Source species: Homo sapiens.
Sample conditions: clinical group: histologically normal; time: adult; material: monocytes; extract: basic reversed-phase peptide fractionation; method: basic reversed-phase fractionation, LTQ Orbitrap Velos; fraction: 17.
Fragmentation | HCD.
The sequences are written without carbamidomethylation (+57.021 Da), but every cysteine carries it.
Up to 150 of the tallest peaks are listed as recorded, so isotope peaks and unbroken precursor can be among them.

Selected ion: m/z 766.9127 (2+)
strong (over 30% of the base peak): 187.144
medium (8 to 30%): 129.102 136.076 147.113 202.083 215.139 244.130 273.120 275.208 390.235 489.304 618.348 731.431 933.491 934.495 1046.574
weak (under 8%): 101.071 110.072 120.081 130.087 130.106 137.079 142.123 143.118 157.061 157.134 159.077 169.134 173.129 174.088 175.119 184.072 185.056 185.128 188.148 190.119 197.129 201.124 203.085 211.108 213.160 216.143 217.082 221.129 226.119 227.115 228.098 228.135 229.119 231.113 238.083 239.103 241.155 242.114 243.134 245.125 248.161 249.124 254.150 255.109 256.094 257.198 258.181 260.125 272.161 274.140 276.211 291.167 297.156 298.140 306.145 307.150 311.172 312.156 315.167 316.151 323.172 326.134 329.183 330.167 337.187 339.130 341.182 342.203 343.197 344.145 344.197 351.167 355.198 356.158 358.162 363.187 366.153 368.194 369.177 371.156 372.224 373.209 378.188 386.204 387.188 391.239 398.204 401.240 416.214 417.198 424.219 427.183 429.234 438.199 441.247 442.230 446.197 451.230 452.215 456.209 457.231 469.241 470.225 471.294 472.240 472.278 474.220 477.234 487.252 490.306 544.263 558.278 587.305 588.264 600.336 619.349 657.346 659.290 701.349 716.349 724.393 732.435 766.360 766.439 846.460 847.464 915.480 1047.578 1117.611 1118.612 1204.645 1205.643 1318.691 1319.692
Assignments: y1 +K = 147.11 | y2 +K = 275.21 | y3 +D = 390.24 | y4 +V = 489.30 | y5 +E = 618.35 | y6 +I = 731.43 | y7 +D = 846.46 | y8 +S = 933.49 | y9 +I = 1046.57 | y10 +A = 1117.61 | y11 +S = 1204.65 | y12 +N = 1318.69 | b2 +TL = 215.14 | b3 +N = 329.18 | b4 +S = 416.21 | b5 +A = 487.25 | b6 +I = 600.34 | b9 +SDI = 915.48 | y1-H2O = 129.10 | y1-NH3 = 130.09 | y2-H2O = 257.20 | y2-NH3 = 258.18 | y3-H2O = 372.22 | y3-NH3 = 373.21 | y4-H2O = 471.29 | y4-NH3 = 472.28 | b2-H2O = 197.13 | b3-H2O = 311.17 | b3-NH3 = 312.16 | b4-H2O = 398.20 | b5-H2O = 469.24 | b5-NH3 = 470.23 | a2 = 187.14 | internal AI-CO = 157.13 | internal SA = 159.08 | internal IS-CO = 173.13 | internal NS-CO = 174.09 | internal NS-H2O = 184.07 | internal AI = 185.13 | internal IS = 201.12 | internal NS = 202.08 | internal LN = 228.14 | internal DI = 229.12 | internal IE = 243.13 | internal DK = 244.13 | internal SAI-H2O = 254.15 | internal NSA-H2O = 255.11 | internal SAI = 272.16 | internal NSA = 273.12 | internal LNS-H2O = 297.16 | internal ISD-H2O = 298.14 | internal LNS = 315.17 | internal ISD = 316.15 | internal EVD-H2O = 326.13 | internal IEV = 342.20 | internal VDK = 343.20 | internal EVD = 344.15 | internal DIE = 358.16 | internal LNSA = 386.20 | internal AISD = 387.19 | internal ISDI = 429.23 | internal DIEV = 457.23 | internal EVDK = 472.24 | y1-H2O+i = 130.11 | a2+i = 188.15 | internal NS+i = 203.09 | b2+i = 216.14 | y2+i = 276.21 | internal VDK+i = 344.20 | y3+i = 391.24 | y4+i = 490.31 | y5+i = 619.35 | y6+i = 732.44 | y7+i = 847.46 | y8+i = 934.50 | y9+i = 1047.58 | y10+i = 1118.61 | y11+i = 1205.64 | y12+i = 1319.69
First choice: TLNSAISDIEVDKK
Chance of being right: 99%
PTMs: none
Elemental formula: C65H113N17O25
Error: +1.0 ppm
Organism: Homo sapiens
Observed mass: 1531.811 Da
Order not fixed by the main ion series: T1-L2